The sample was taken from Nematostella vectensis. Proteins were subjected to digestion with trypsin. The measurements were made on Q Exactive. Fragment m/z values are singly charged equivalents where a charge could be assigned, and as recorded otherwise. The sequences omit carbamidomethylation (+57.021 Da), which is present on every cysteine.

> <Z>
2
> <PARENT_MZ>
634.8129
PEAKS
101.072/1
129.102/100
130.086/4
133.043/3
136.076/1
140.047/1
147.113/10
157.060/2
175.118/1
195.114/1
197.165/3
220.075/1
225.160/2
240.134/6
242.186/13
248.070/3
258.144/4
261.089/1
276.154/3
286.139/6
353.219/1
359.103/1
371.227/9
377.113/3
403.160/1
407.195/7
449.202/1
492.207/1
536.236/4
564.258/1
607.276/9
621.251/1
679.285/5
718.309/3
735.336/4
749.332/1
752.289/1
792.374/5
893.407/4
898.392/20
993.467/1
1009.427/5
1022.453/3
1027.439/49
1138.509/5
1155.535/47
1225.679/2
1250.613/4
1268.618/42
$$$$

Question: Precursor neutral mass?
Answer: It is 1267.611 Da, since (m/z − 1.00728) × 2 gives that value.

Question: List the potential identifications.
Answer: IKEYQAEMEK, 99%

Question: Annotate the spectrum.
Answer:
Imm-Q	101.072
y1-H2O	129.102
y1-NH3	130.086
Imm-Y	136.076
y1	147.113
b2-NH3	225.160
b2	242.186
y2-H2O	258.144
int(EM)	261.089
y2	276.154
b3-H2O	353.219
b3	371.227
y3	407.195
int(EYQA)	492.207
y4	536.236
y5	607.276
y6-NH3	718.309
y6	735.336
y7	898.392
b8	993.467
y8-H2O	1009.427
y8	1027.439
y9-NH3	1138.509
y9	1155.535
precursor	1268.618

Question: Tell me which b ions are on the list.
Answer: b2, b3 and b8.

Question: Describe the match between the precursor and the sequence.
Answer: Error in ppm: -0.5 (calculated m/z 634.8132).